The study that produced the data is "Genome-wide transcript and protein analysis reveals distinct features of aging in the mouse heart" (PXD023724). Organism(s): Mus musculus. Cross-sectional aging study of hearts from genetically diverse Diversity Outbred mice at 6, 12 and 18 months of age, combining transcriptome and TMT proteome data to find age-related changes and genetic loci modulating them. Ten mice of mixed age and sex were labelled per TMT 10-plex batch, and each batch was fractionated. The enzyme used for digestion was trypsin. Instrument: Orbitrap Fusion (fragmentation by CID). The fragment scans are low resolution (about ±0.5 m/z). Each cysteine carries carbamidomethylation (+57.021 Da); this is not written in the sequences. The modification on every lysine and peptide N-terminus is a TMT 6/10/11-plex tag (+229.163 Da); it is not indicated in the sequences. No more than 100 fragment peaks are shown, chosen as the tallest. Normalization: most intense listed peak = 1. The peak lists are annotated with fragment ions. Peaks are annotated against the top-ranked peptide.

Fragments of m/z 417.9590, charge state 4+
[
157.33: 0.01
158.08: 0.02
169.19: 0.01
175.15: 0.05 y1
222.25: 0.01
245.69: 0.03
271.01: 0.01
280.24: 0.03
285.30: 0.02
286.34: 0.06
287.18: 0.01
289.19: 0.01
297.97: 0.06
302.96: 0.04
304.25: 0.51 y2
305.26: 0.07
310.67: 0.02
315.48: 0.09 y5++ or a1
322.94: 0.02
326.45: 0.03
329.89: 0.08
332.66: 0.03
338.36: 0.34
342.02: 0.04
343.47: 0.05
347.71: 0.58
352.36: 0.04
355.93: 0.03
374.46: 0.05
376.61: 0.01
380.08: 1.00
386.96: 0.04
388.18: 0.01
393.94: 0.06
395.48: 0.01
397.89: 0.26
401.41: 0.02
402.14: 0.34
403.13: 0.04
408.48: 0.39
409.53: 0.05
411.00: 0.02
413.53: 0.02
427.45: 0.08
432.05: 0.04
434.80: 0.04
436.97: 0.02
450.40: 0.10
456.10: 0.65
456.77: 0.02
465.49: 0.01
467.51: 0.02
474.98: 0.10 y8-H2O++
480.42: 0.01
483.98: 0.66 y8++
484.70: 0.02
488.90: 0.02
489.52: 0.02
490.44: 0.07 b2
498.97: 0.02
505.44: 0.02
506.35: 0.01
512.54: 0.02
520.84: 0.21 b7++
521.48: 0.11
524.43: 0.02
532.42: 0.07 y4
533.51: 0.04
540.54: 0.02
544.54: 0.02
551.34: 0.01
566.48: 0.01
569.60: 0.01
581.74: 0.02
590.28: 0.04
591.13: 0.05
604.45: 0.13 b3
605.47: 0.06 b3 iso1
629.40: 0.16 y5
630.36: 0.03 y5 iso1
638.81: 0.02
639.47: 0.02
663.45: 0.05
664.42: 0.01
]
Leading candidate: IM[+15.9949]NVIGEPIDER with a calcium ion in place of two protons (+37.947 Da); the site is not settled
Confidence: 90%
Next best: none close
Organism: Mus musculus | Precursor neutral mass: 1667.807 Da